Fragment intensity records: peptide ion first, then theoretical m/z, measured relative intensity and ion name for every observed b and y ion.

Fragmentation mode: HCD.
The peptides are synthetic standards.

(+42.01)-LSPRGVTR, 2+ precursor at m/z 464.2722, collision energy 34
{175.119, 100} [y1]
{243.134, 15} [b2]
{276.167, 6} [y2]
{343.209, 38} [y6^2]
{386.725, 16} [y7^2]
{432.257, 35} [y4]
{496.288, 5} [b4]
{553.309, 4} [b5]
{652.378, 12} [b6]
{753.425, 24} [b7]
{772.442, 12} [y7]

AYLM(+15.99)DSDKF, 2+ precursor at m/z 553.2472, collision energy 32
{166.086, 32} [y1]
{235.108, 96} [b2]
{294.181, 32} [y2]
{348.192, 19} [b3]
{379.655, 5} [y6^2]
{409.208, 13} [y3]
{436.197, 32} [y7^2]
{495.227, 6} [b4]
{496.240, 28} [y4]
{517.729, 9} [y8^2]
{610.254, 2} [b5]
{611.267, 58} [y5]
{697.286, 2} [b6]
{758.303, 98} [y6]
{812.313, 3} [b7]
{871.387, 100} [y7]
{940.408, 3} [b8]
{1034.450, 8} [y8]

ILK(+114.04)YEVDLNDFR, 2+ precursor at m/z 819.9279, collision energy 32
{175.119, 4} [y1]
{227.175, 5} [b2]
{322.187, 36} [y2]
{469.313, 27} [b3]
{551.257, 5} [y4]
{632.377, 6} [b4]
{664.341, 22} [y5]
{706.844, 12} [y10^2]
{763.386, 4} [y11^2]
{779.368, 23} [y6]
{878.437, 29} [y7]
{1007.479, 46} [y8]
{1170.543, 100} [y9]
{1412.680, 17} [y10]

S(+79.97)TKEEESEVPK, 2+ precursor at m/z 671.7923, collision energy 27
{147.113, 3} [y1]
{244.166, 100} [y2]
{343.234, 11} [y3]
{397.148, 1} [b3]
{472.277, 2} [y4]
{526.191, 2} [b4]
{537.769, 20} [y9^2]
{559.309, 9} [y5]
{588.293, 27} [y10^2]
{655.233, 2} [b5]
{688.351, 9} [y6]
{784.276, 2} [b6]
{817.394, 17} [y7]
{946.436, 54} [y8]
{1000.351, 4} [b8]
{1074.531, 2} [y9]
{1099.419, 15} [b9]

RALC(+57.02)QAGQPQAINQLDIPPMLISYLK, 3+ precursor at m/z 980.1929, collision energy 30
{147.113, 4} [y1]
{260.197, 3} [y2]
{341.230, 5} [b3]
{423.260, 3} [y3]
{443.222, 3} [b8^2]
{482.780, 4} [y8^2]
{501.260, 4} [b4]
{510.292, 12} [y4]
{531.307, 18} [y9^2]
{555.777, 8} [b10^2]
{591.296, 25} [b11^2]
{623.376, 5} [y5]
{629.319, 6} [b5]
{647.838, 4} [b12^2]
{700.356, 10} [b6]
{704.859, 5} [b13^2]
{736.460, 3} [y6]
{757.377, 9} [b7]
{768.889, 14} [b14^2]
{825.431, 3} [b15^2]
{882.944, 3} [b16^2]
{885.436, 88} [b8]
{939.486, 1} [b17^2]
{964.554, 9} [y8]
{1027.571, 1} [y18^2]
{1061.606, 100} [y9]
{1110.547, 12} [b10]
{1174.690, 10} [y10]
{1181.584, 16} [b11]
{1289.717, 20} [y11]
{1294.668, 17} [b12]
{1402.801, 8} [y12]
{1408.711, 4} [b13]
{1644.903, 2} [y14]
{1764.881, 1} [b16]

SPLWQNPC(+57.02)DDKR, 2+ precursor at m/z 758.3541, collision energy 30
{175.119, 16} [y1]
{185.092, 28} [b2]
{298.176, 45} [b3]
{303.214, 62} [y2]
{418.241, 13} [y3]
{484.255, 28} [b4]
{516.730, 2} [y8^2]
{533.268, 3} [y4]
{609.770, 29} [y9^2]
{612.314, 20} [b5]
{666.312, 20} [y10^2]
{693.298, 3} [y5]
{714.838, 27} [y11^2]
{726.357, 22} [b6]
{790.351, 100} [y6]
{904.394, 82} [y7]
{1032.453, 73} [y8]
{1098.467, 2} [b9]
{1213.494, 7} [b10]
{1218.532, 52} [y9]
{1331.616, 17} [y10]

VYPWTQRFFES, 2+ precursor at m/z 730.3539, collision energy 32
{106.050, 5} [y1]
{235.092, 4} [y2]
{263.139, 17} [b2]
{360.192, 2} [b3]
{382.161, 2} [y3]
{550.762, 3} [y8^2]
{599.288, 84} [y9^2]
{680.820, 6} [y10^2]
{685.330, 10} [y5]
{813.389, 17} [y6]
{914.437, 100} [y7]
{931.478, 2} [b7]
{1078.547, 1} [b8]
{1100.516, 47} [y8]
{1197.569, 76} [y9]
{1225.615, 1} [b9]

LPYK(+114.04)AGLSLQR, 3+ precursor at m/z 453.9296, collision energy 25
{175.119, 5} [y1]
{208.634, 4} [y3^2]
{211.144, 9} [b2]
{252.150, 14} [y4^2]
{303.178, 27} [y2]
{308.692, 4} [y5^2]
{344.195, 5} [b5^2]
{372.706, 11} [b6^2]
{374.207, 3} [b3]
{416.262, 34} [y3]
{429.248, 11} [b7^2]
{472.764, 4} [b8^2]
{493.791, 6} [y8^2]
{503.294, 100} [y4]
{575.322, 23} [y9^2]
{616.378, 10} [y5]
{623.849, 67} [y10^2]
{673.399, 16} [y6]
{687.382, 6} [b5]
{857.488, 5} [b7]
{944.520, 2} [b8]
{986.574, 2} [y8]

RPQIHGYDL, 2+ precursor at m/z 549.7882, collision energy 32
{132.102, 2} [y1]
{247.129, 15} [y2]
{254.161, 3} [b2]
{316.685, 39} [b5^2]
{345.196, 66} [b6^2]
{382.220, 5} [b3]
{410.192, 1} [y3]
{426.727, 17} [b7^2]
{484.241, 100} [b8^2]
{495.304, 24} [b4]
{604.273, 8} [y5]
{632.363, 35} [b5]
{689.384, 21} [b6]
{852.448, 6} [b7]
{942.468, 2} [y8]
{967.474, 8} [b8]

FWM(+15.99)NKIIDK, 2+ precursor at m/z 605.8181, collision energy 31
{147.113, 61} [y1]
{262.140, 92} [y2]
{334.155, 48} [b2]
{375.224, 38} [y3]
{439.244, 19} [y7^2]
{481.190, 16} [b3]
{488.308, 20} [y4]
{532.284, 89} [y8^2]
{595.233, 3} [b4]
{723.328, 15} [b5]
{730.446, 43} [y6]
{836.412, 42} [b6]
{877.481, 100} [y7]
{949.496, 21} [b7]
{1063.560, 12} [y8]
{1064.523, 21} [b8]

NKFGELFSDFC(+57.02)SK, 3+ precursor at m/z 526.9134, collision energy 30
{147.113, 5} [y1]
{234.145, 8} [y2]
{345.184, 2} [b6^2]
{372.155, 6} [y6^2]
{390.214, 6} [b3]
{394.175, 16} [y3]
{445.689, 5} [y7^2]
{447.235, 4} [b4]
{462.235, 1} [b8^2]
{502.231, 6} [y8^2]
{541.244, 36} [y4]
{576.278, 31} [b5]
{656.271, 36} [y5]
{689.362, 84} [b6]
{743.303, 100} [y6]
{836.430, 14} [b7]
{890.371, 18} [y7]
{923.462, 1} [b8]
{1038.489, 2} [b9]

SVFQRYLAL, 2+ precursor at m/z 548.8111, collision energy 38
{132.102, 34} [y1]
{187.108, 21} [b2]
{203.139, 23} [y2]
{334.176, 2} [b3]
{618.336, 27} [b5]
{635.388, 13} [y5]
{763.446, 25} [y6]
{781.399, 17} [b6]
{894.483, 12} [b7]
{910.515, 100} [y7]
{965.520, 7} [b8]

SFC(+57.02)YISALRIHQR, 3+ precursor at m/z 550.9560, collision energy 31
{175.119, 3} [y1]
{235.108, 7} [b2]
{395.138, 4} [b3]
{447.275, 2} [y7^2]
{490.791, 15} [y8^2]
{547.333, 25} [y9^2]
{628.865, 50} [y10^2]
{708.880, 100} [y11^2]
{782.414, 2} [y12^2]

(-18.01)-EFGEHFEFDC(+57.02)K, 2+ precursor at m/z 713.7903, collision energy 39
{147.113, 53} [y1]
{259.108, 13} [b2]
{307.143, 100} [y2]
{422.170, 17} [y3]
{491.708, 5} [y7^2]
{569.239, 13} [y4]
{582.231, 92} [b5]
{698.281, 7} [y5]
{729.299, 27} [b6]
{845.350, 10} [y6]
{858.342, 35} [b7]
{982.409, 4} [y7]
{1005.410, 8} [b8]
{1120.437, 13} [b9]